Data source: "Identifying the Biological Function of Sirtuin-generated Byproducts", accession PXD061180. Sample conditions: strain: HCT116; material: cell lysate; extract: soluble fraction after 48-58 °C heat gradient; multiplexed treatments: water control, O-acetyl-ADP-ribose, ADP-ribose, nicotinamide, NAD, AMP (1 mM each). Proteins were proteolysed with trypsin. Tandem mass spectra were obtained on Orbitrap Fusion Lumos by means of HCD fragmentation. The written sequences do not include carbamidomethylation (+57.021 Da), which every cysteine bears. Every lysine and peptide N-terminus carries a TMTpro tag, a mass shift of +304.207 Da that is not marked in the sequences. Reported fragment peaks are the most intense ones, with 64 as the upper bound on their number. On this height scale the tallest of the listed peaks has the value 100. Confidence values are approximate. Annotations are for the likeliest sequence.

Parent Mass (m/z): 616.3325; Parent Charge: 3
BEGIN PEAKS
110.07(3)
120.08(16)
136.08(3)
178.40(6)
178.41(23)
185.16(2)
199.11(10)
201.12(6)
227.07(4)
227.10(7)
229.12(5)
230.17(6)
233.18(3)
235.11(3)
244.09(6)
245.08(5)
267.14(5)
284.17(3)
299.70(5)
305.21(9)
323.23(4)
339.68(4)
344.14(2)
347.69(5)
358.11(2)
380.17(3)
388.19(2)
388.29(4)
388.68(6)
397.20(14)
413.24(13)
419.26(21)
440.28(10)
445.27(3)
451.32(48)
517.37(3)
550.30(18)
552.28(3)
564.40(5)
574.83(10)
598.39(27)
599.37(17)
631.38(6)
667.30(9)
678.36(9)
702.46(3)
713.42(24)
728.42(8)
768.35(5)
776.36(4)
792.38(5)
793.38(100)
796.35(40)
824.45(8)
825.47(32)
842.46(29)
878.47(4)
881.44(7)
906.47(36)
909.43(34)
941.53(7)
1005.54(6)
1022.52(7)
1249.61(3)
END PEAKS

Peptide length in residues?
10 residues.

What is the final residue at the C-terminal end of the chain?
The residue is lysine (K).

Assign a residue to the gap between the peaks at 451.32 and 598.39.
A gap of 147.07 fits phenylalanine (F), residue mass 147.07.

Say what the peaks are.
- 793.38: b4
- 451.32: y1
- 906.47: b5
- 842.46: y4
- 598.39: y2
- 713.42: y3
- 419.26: b1
- 550.30: b2
- 120.08: Imm-F
- 678.36: b3
- 305.21: intact tag
- 824.45: y4-H2O
- 941.53: y5
- 244.09: int(QD)
- 1005.54: b6
- 201.12: int(DL-CO)
- 229.12: int(DL)
- 245.08: int(ED)
- 299.70: y2(2+)
- 227.07: int(ED-H2O)
- 776.36: b4-NH3
- 878.47: a5
- 1249.61: b8
- 344.14: int(VED)

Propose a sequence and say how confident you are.
NMQDLVEDFK
Reliability: 99%